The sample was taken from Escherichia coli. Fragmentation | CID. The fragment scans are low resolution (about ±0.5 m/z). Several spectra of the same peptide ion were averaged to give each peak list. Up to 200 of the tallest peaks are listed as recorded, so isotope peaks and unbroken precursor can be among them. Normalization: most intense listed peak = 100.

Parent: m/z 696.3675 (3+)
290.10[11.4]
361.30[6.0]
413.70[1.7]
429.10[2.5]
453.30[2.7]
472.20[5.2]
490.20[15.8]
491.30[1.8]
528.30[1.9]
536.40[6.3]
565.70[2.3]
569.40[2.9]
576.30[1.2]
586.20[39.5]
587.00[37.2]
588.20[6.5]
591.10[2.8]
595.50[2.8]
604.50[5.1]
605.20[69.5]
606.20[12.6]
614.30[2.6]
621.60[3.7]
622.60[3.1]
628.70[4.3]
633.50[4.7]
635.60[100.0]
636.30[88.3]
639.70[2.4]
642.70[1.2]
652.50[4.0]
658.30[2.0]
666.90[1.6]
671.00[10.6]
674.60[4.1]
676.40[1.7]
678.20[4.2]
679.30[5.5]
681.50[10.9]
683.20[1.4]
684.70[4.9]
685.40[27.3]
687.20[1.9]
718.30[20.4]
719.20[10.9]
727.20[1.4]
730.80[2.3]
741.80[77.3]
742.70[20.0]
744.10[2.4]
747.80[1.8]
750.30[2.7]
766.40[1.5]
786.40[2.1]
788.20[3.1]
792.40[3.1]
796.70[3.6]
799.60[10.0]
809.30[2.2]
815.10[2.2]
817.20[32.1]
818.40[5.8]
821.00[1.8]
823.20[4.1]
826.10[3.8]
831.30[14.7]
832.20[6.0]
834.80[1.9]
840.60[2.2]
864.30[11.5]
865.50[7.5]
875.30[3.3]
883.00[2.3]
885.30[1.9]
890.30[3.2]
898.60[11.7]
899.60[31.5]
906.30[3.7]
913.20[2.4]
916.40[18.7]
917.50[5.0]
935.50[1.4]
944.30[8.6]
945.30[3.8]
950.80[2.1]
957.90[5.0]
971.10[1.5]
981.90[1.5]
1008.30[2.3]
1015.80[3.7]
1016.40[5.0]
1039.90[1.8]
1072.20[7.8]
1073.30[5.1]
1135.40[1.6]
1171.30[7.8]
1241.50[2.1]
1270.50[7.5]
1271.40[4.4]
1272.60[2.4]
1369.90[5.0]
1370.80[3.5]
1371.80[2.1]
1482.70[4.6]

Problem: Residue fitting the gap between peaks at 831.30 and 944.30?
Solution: Here the gap is 113.00, a match for leucine or isoleucine (L/I) with its residue mass of 113.08.

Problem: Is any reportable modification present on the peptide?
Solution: Yes, this peptide has cyclisation to pyroglutamate on Q1.

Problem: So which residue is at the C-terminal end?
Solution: The residue is arginine (R).

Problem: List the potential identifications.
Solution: Q[-17.0265]NHINLGAIQVVVLDEADR
ID confidence: confident, 99%

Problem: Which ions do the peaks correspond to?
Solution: 290.10 -> y2; 472.20 -> y4-H2O; 490.20 -> y4; 491.30 -> y4 isotope; 586.20 -> b11++; 605.20 -> y5; 606.20 -> y5 isotope; 635.60 -> b12++; 685.40 -> b13++; 718.30 -> y6; 719.20 -> y6 isotope; 741.80 -> b14++; 799.60 -> b15++; 817.20 -> y7; 831.30 -> b8; 832.20 -> b8 isotope; 864.30 -> b16++; 899.60 -> b17++; 916.40 -> y8; 917.50 -> y8 isotope; 944.30 -> b9; 945.30 -> b9 isotope; 1270.50 -> b12; 1271.40 -> b12 isotope; 1482.70 -> b14

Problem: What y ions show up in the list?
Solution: y2, y4, y5, y6, y7 and y8.

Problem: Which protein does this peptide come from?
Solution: ATP-dependent RNA helicase RhlB (rhlB, P0A8J8), residues 151 to 169.

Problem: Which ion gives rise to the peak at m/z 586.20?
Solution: m/z 586.20 represents b11++, namely the first 11 residues (QNHINLGAIQV), charge 2+.